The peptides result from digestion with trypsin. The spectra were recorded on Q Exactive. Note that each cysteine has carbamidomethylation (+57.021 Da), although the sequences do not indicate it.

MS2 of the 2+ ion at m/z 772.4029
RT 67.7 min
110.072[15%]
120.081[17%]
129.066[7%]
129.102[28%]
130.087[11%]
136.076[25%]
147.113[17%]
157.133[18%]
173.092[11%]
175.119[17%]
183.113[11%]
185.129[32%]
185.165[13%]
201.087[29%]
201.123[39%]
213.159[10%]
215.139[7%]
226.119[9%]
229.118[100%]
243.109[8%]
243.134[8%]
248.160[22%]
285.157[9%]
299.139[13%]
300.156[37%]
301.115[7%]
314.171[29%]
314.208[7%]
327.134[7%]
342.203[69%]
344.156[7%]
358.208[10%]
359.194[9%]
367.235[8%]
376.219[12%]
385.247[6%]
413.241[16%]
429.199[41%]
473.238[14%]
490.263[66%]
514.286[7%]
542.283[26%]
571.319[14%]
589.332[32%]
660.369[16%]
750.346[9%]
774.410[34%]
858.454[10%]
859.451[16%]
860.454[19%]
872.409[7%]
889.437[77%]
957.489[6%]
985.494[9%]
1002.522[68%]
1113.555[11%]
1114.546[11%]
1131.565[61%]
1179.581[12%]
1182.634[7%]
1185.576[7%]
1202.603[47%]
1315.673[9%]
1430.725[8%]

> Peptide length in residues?
14 residues long.

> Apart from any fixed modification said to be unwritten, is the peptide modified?
No modifications to list.

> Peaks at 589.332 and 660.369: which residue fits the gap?
They sit 71.037 apart, and that matches alanine (A) (residue mass 71.037).

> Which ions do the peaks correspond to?
y(1): 147.113
y(2): 248.160
y(3): 376.219
y(4): 490.263
y(5): 589.332
y(6): 660.369
y(7): 774.410
y(8): 889.437
y(9): 1002.522
y(10): 1131.565
y(11): 1202.603
y(13): 1430.725
b(2): 229.118
b(3): 342.203
b(4): 413.241
b(5): 542.283
y(1)-H2O: 129.102
y(1)-NH3: 130.087
y(3)-H2O: 358.208
y(3)-NH3: 359.194
y(4)-NH3: 473.238
y(5)-H2O: 571.319
y(8)-NH3: 872.409
y(9)-NH3: 985.494
y(10)-H2O: 1113.555
y(10)-NH3: 1114.546
y(11)-NH3: 1185.576
a(2): 201.123
a(3): 314.208
a(4): 385.247
a(5): 514.286
internal-LA-CO: 157.133
internal-AE-CO: 173.092
internal-LA: 185.129
internal-AE: 201.087
internal-EL-CO: 215.139
internal-NQ: 243.109
internal-EL: 243.134
internal-NAV: 285.157
internal-DLA: 300.156
internal-DNA: 301.115
internal-LAE: 314.171
internal-NQT: 344.156
internal-DLAE: 429.199

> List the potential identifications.
1) IDLAELDNAVNQTK | very high, 99%

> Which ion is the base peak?
The ion at m/z 229.118 is b(2), corresponding to the first 2 residues (ID), charge 1+.

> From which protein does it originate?
Nucleotide-binding protein MXAN_1478 (MXAN_1478, Q1DC88), residues 10 to 23.

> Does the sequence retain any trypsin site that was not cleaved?
None.